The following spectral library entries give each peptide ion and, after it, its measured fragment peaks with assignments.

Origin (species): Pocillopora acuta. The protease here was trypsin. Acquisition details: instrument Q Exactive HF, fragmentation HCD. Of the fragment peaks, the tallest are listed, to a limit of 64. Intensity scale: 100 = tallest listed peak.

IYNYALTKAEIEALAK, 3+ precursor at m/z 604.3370
129.102:75 <y1-H2O>
130.087:10 <y1-NH3>
136.076:100 <imm. Y>
147.113:22 <y1>
157.133:7
173.129:9
175.119:17
185.165:7
200.139:9 <y2-H2O>
201.123:10 <y2-NH3>
207.113:8 <int YA-CO>
215.140:9 <int LT>
218.150:17 <y2>
223.108:9
226.119:13
230.151:8 <int TK>
235.107:12 <int YA>
243.132:7 <int EI>
249.160:69 <a2>
250.119:20 <int YN-CO>
251.068:13
277.155:19 <b2>
278.113:36 <int YN>
331.235:7 <y3>
349.151:25 <int NYA>
391.194:8 <b3>
402.272:9 <y4>
441.173:8
446.242:9
447.259:8
460.237:7
475.222:8
518.294:17
531.308:8 <y5>
537.318:7 <y10^2>
593.856:8 <y11^2>
629.377:16 <y12^2>
644.402:7 <y6>
646.348:7
665.363:24
689.357:11
690.360:18
710.908:16 <y13^2>
717.392:7
767.928:32 <y14^2>
773.437:12 <y7>
776.402:8
777.394:19
793.417:8
794.417:8
802.446:8
803.441:8
840.946:7 <y15-NH3^2>
844.477:29 <y8>
849.460:27 <y15^2>
856.473:9
890.481:9
891.479:9
918.476:8
927.516:7
972.578:17 <y9>
1073.621:25 <y10>
1186.709:13 <y11>
1257.747:11 <y12>
Confidence: 99%

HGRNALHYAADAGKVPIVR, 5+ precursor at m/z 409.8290
143.117:7
147.113:9
157.134:8
173.129:7
175.090:6
175.119:24 <y1>
183.149:10 <int PI-CO>
186.124:15 <int GK>
195.088:5 <b2>
201.124:5
211.144:6 <int PI>
216.028:6
242.665:29 <y4^2>
249.052:10
251.067:8
257.161:6 <y2-NH3>
274.189:13 <y2>
293.995:11
304.112:28
317.165:7 <b8^3>
340.842:5 <b9^3>
356.230:7 <int AGKV>
366.800:12
379.711:40
387.270:18 <y3>
391.455:7
393.710:68 <b7^2>
402.864:24 <b11^3>
461.246:15
467.302:7 <y4-NH3>
475.243:22 <b8^2>
484.325:100 <y4>
510.758:13 <b9^2>
511.262:15 <b9^2 13C>
531.323:7
546.282:10 <b10^2>
548.922:6
583.391:8 <y5>
603.792:45 <b11^2>
616.400:11
639.305:6 <b12^2>
649.351:13 <b6>
667.813:12 <b13^2>
669.101:6
786.403:7 <b7>
823.393:6
1337.498:7
1949.719:8
2084.289:7
Confidence: 99%